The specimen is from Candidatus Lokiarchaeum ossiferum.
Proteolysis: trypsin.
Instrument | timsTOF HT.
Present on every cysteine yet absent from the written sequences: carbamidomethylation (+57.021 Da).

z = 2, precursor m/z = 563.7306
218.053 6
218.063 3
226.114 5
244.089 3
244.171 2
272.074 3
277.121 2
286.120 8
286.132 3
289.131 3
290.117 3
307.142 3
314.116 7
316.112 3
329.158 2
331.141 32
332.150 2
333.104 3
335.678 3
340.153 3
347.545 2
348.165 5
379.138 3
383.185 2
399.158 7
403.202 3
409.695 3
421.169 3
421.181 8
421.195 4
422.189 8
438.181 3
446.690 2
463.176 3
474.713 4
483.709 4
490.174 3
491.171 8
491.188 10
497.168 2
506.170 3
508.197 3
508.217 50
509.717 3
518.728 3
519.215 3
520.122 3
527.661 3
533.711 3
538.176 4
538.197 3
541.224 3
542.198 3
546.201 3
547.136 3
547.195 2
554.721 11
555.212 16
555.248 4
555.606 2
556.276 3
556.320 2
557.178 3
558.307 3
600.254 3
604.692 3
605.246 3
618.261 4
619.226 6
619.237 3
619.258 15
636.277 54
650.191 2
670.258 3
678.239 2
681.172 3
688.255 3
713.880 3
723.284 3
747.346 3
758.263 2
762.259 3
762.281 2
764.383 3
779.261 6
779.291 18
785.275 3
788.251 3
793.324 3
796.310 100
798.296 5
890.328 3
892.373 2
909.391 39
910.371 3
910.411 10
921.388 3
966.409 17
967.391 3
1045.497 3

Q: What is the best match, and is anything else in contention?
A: CGLCQSNCK [0.99]

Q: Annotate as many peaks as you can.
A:
| m/z | ion |
|---|---|
| 307.142 | y2 +CK |
| 421.181 | y3 +N |
| 508.217 | y4 +S |
| 636.277 | y5 +Q |
| 796.310 | y6 +C |
| 909.391 | y7 +L |
| 966.409 | y8 +G |
| 483.709 | y8 2+ |
| 218.063 | b2 +CG |
| 331.141 | b3 +L |
| 491.171 | b4 +C |
| 619.237 | b5 +Q |
| 289.131 | y2-H2O |
| 290.117 | y2-NH3 |
| 491.188 | y4-NH3 |
| 618.261 | y5-H2O |
| 619.258 | y5-NH3 |
| 779.291 | y6-NH3 |
| 892.373 | y7-NH3 |
| 446.690 | y7-NH3 2+ |
| 474.713 | y8-H2O 2+ |
| 688.255 | b6-H2O |
| 463.176 | a4 |
| 554.721 | p-H2O 2+ |
| 555.212 | p-NH3 2+ |